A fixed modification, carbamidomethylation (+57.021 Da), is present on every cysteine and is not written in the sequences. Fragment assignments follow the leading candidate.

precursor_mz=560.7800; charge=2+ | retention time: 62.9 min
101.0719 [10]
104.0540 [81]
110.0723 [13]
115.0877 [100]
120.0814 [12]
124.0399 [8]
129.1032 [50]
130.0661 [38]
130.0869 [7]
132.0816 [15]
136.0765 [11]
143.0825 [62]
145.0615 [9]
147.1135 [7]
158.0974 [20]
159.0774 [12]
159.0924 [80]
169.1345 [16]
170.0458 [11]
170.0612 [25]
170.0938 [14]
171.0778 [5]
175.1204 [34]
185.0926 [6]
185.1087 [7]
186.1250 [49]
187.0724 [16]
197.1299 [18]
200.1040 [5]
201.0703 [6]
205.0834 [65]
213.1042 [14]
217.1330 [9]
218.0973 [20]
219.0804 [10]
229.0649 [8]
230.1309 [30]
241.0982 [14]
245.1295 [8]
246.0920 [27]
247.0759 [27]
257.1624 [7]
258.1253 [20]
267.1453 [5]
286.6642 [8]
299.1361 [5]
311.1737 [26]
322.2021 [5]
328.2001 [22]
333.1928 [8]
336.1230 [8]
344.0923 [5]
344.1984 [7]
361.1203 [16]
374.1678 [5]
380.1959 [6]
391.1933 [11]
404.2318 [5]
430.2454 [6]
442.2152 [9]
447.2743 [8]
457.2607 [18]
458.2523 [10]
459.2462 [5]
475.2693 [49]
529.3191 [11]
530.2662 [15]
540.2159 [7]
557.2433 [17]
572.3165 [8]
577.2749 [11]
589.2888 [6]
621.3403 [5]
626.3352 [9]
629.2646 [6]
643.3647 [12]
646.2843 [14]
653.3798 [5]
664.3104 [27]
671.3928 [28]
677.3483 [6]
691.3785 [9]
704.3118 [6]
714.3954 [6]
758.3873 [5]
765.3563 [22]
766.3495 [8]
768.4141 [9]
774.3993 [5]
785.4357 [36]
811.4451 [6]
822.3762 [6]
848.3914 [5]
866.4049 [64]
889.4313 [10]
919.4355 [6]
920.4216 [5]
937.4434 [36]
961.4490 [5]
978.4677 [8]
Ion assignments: imm(M) at 104.0540; a(2) at 115.0877; imm(F) at 120.0814; b(2) at 143.0825; y(2)-H2O at 187.0724; b(3) at 200.1040; y(2) at 205.0834; int AGK at 257.1624; b(6)^2+ at 286.6642; b(4)-NH3 at 311.1737; b(4) at 328.2001; int GKF at 333.1928; y(3) at 336.1230; int FPV at 344.1984; int NMD at 361.1203; int AGKF at 404.2318; int GKFP at 430.2454; int PVNM at 442.2152; a(5) at 447.2743; b(5)-H2O at 457.2607; b(5) at 475.2693; int PVNMD at 557.2433; b(6) at 572.3165; y(6)-NH3 at 629.2646; y(6) at 646.2843; b(7)-H2O at 653.3798; b(7) at 671.3928; b(8)-NH3 at 768.4141; b(8) at 785.4357; y(9)-NH3 at 961.4490; y(9) at 978.4677
Interpretation: AAGKFPVNMDA
Certainty: 0.99
Chemical formula: C49H77N13O15S; Precursor mass error: +6.4 ppm; Share of listed intensity explained: 40%; Protein: Cytochrome c oxidase subunit (CAALFM_C604250WA, A0A1D8PQD5); Residues: 73-83; Observed mass: 1119.545 Da; Order not fixed by the main ion series: D10-A11

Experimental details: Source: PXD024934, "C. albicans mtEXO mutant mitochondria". Source organism: Candida albicans. Isolated mitochondria; filter-aided sample preparation with trypsin digestion on 30 kDa spin filters; LC-MS/MS on an LTQ Orbitrap Elite. The sample: material: isolated mitochondria; extract: FASP trypsin digest. Proteolysis: trypsin. Acquired on LTQ Orbitrap Elite with HCD.